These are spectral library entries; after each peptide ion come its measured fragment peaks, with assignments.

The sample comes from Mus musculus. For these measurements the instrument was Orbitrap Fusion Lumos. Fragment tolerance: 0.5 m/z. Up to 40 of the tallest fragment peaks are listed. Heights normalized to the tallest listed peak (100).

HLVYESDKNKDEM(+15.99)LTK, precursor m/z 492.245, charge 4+
<pre>
	688.36 <16>
	686.69 <17>
	663.18 <21> <y11 2+>
	642.40 <20> <b5>
	631.05 <16>
	587.54 <16>
	573.45 <15>
	530.00 <20>
	514.52 <26>
	513.36 <42> <b4>
	508.37 <22> <y4>
	485.36 <15> <a4 or y12 3+>
	476.05 <18>
	475.09 <69>
	474.10 <21>
	457.03 <28>
	445.25 <18>
	444.12 <25>
	436.85 <15>
	428.38 <20>
	421.28 <16>
	406.56 <16>
	401.37 <15>
	378.70 <15>
	350.26 <75> <b3>
	333.23 <18>
	332.27 <51> <b3-H2O or y8 3+>
	328.22 <15>
	257.21 <38> <b4 2+>
	252.18 <17>
	251.21 <80> <b2>
	248.16 <25> <y2>
	223.18 <59> <a2>
	219.13 <17>
	185.14 <19>
	175.14 <63>
	147.11 <27> <y1>
	136.07 <100> <immonium Y>
	130.10 <33>
	129.11 <90> <y1-H2O>
</pre>
Assignment confidence: near certain

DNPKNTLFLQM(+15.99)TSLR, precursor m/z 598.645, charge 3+
<pre>
	947.56 <58>
	903.48 <36>
	800.50 <69>
	792.65 <39>
	783.45 <52>
	762.53 <62>
	751.43 <62> <y6>
	701.45 <82>
	687.40 <66>
	674.37 <37>
	670.37 <86> <b6 or y11 2+>
	663.85 <47>
	623.23 <52> <y5>
	581.44 <40>
	550.25 <40>
	519.54 <40>
	477.29 <40>
	476.38 <51> <y4>
	469.39 <43>
	453.22 <36>
	449.27 <37>
	436.65 <67>
	418.01 <41>
	378.16 <45>
	375.25 <40> <y3>
	369.71 <39>
	358.41 <57>
	343.13 <43>
	291.28 <57>
	259.19 <39>
	240.10 <37>
	220.83 <39>
	199.19 <35>
	184.93 <38>
	183.16 <62>
	175.01 <36>
	171.11 <100>
	157.07 <37>
	136.09 <77>
	129.12 <68>
</pre>
Assignment confidence: near certain

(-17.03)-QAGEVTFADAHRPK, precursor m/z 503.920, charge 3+
<pre>
	941.50 <20> <y8>
	820.52 <16>
	795.45 <30> <y7 M+1>
	794.44 <69> <y7>
	724.44 <22> <y6 M+1>
	723.40 <47> <y6>
	721.46 <16>
	609.34 <17> <y5 M+1>
	608.37 <35> <y5>
	571.57 <37> <y10 2+>
	537.34 <22> <y4>
	522.71 <17>
	521.93 <76> <y9 2+>
	471.52 <71> <y8 2+>
	416.03 <23>
	415.05 <18>
	400.24 <21> <y3>
	397.90 <38> <y7 2+>
	369.19 <20> <b4>
	344.97 <19>
	341.11 <18> <a4>
	304.84 <21> <y5 2+>
	300.03 <26>
	299.01 <50>
	282.07 <24>
	281.07 <48>
	249.20 <30>
	244.20 <16> <y2>
	240.14 <18> <b3>
	222.09 <17>
	221.11 <77>
	201.13 <19>
	187.09 <100>
	183.13 <41> <b2>
	170.05 <21>
	159.03 <16>
	155.11 <25> <a2>
	149.08 <43>
	130.13 <16>
	129.16 <29> <y1-H2O>
</pre>
Assignment confidence: near certain